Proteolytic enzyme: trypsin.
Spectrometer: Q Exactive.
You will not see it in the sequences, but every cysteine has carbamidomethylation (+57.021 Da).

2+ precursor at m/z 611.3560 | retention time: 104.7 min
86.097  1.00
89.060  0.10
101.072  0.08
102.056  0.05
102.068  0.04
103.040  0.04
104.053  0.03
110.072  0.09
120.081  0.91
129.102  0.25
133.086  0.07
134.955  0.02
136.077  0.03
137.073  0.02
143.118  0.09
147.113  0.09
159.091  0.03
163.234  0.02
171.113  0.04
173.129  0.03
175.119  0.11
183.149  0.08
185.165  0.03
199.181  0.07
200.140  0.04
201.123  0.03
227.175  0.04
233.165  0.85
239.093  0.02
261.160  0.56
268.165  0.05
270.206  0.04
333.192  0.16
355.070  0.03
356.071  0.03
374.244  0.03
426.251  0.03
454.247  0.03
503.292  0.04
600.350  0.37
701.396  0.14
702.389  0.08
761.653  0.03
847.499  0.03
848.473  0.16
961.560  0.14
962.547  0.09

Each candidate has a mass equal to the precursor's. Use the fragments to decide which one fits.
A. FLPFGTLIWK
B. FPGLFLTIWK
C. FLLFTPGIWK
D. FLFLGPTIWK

The peptide is FLLFTPGIWK (C). A count of matched b and y ions gives 4 for A, 2 for B, 8 for C and 5 for D.

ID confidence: confident
What each peak is: 86.097: immonium L/I, 120.081: immonium F, 233.165: a2, 261.160: b2, 600.350: y5, 129.102: y1-H2O, 333.192: y2, 848.473: y7, 961.560: y8, 701.396: y6, 143.118: internal GI-CO, 147.113: y1, 199.181: internal LL-CO, 268.165: internal PGI, 171.113: internal GI, 227.175: internal LL, 374.244: b3, 454.247: internal PGIW, 159.091: immonium W